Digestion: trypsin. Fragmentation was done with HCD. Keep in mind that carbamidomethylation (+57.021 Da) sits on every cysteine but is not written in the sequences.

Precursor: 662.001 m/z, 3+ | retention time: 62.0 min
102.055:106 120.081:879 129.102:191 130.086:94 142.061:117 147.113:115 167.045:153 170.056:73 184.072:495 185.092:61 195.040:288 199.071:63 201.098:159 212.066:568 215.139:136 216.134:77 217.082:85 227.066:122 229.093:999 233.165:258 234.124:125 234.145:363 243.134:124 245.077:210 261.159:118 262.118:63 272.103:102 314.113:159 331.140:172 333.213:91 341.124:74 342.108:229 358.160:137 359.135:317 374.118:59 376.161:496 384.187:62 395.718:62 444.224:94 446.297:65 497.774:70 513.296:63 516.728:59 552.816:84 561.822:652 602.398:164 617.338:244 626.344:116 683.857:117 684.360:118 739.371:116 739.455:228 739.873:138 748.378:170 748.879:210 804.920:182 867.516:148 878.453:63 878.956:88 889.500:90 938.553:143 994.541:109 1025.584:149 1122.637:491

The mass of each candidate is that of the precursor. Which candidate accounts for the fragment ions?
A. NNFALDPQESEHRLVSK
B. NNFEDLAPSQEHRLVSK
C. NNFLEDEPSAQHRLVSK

C = NNFLEDEPSAQHRLVSK. The counts of b and y ions that match are 10 for A, 11 for B and 19 for C.

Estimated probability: 99%
Ions assigned: [(229.093, "b2"), (120.081, "imm(F)"), (561.822, "y10(2+)"), (212.066, "b2-NH3"), (376.161, "b3"), (1122.637, "y10"), (234.145, "y2"), (359.135, "b3-NH3"), (233.165, "int. FL-CO"), (617.338, "y11-H2O(2+)"), (739.455, "y6"), (245.077, "int. ED"), (748.879, "y13(2+) 13C"), (129.102, "y1-H2O"), (804.920, "y14(2+)"), (748.378, "y13(2+)"), (602.398, "y5"), (201.098, "a2"), (1025.584, "y9"), (867.516, "y7"), (938.553, "y8"), (739.873, "y13-H2O(2+) 13C"), (358.160, "int. LED"), (215.139, "y4-NH3(2+)"), (234.124, "int. NF-CO"), (243.134, "int. LE"), (227.066, "int. ED-H2O"), (684.360, "y12(2+) 13C"), (261.159, "int. FL"), (683.857, "y12(2+)"), (626.344, "y11(2+)"), (739.371, "y13-H2O(2+)"), (147.113, "y1"), (102.055, "imm(E)"), (130.086, "y1-NH3"), (333.213, "y3"), (878.956, "y15(2+) 13C"), (217.082, "int. ED-CO"), (552.816, "y10-H2O(2+)"), (216.134, "y2-H2O"), (446.297, "y4"), (513.296, "y9(2+)"), (878.453, "y15(2+)"), (262.118, "int. NF"), (384.187, "int. PSAQ"), (185.092, "int. PS"), (374.118, "int. EDE")]